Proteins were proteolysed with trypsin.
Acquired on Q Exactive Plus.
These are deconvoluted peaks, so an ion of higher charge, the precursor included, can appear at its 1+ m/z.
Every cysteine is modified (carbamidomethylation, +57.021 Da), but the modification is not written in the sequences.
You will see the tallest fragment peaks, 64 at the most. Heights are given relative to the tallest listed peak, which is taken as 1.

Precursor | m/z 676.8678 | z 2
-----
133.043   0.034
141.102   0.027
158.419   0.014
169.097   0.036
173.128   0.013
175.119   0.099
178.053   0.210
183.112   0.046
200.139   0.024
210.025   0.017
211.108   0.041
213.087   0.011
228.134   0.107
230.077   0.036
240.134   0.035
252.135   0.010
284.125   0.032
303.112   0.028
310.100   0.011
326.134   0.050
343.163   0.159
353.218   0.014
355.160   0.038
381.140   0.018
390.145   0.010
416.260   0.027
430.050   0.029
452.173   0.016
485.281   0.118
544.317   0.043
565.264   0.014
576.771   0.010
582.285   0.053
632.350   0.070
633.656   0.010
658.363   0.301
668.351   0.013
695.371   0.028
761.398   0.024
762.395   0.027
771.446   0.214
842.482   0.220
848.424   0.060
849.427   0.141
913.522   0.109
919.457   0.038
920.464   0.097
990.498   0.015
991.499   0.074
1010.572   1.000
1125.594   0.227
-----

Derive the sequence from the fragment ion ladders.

At charge 2+, a precursor m/z of 676.8678 gives a neutral mass of 1351.721 Da.

y ions: C-terminus first, starting mass water plus a proton (19.018):
y1 175.119: +156.101 = R
y3 416.260: +241.141 = a gap, perhaps L/I + Q
y4 544.317: +128.057 = Q
y5 658.363: +114.046 = N
y6 771.446: +113.083 = L/I
y7 842.482: +71.036 = A
y8 913.522: +71.040 = A
y9 1010.572: +97.050 = P
y10 1125.594: +115.022 = D
Interval from the last y ion to the full peptide (MH+): 227.13 = a gap, perhaps A + R, or L/I + N, or Q + V

Take a proton (1.007) as the start and read the b series from the N-terminus:
b2 228.134: +227.127 = a gap, perhaps A + R, or L/I + N, or Q + V
b3 343.163: +115.029 = D
b(n) 582.285: +239.122 = a gap that this step does not resolve
b(n) 695.371: +113.086 = L/I

Partial sequence: [227.127 Da]DPAALNQ[241.141 Da]R. L stands for leucine or isoleucine, which have the same mass.

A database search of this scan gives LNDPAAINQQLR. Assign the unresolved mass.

Gap 227.127 -> LN (227.127)
Gap 241.141 -> QL (241.143)
Calculated mass 1351.721 Da; observed 1351.721 Da.

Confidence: secure
Labelled peaks:
141.102 → int(PA-CO)
169.097 → int(PA)
175.119 → y1
200.139 → a2
211.108 → b2-NH3
213.087 → int(DP)
228.134 → b2
230.077 → int(ND)
240.134 → int(PAA)
284.125 → int(DPA)
326.134 → b3-NH3
343.163 → b3
353.218 → int(PAAI)
355.160 → int(DPAA)
416.260 → y3
544.317 → y4
565.264 → b6-NH3
582.285 → b6
658.363 → y5
668.351 → precursor-NH3++
695.371 → b7
771.446 → y6
842.482 → y7
913.522 → y8
919.457 → b9-H2O
1010.572 → y9
1125.594 → y10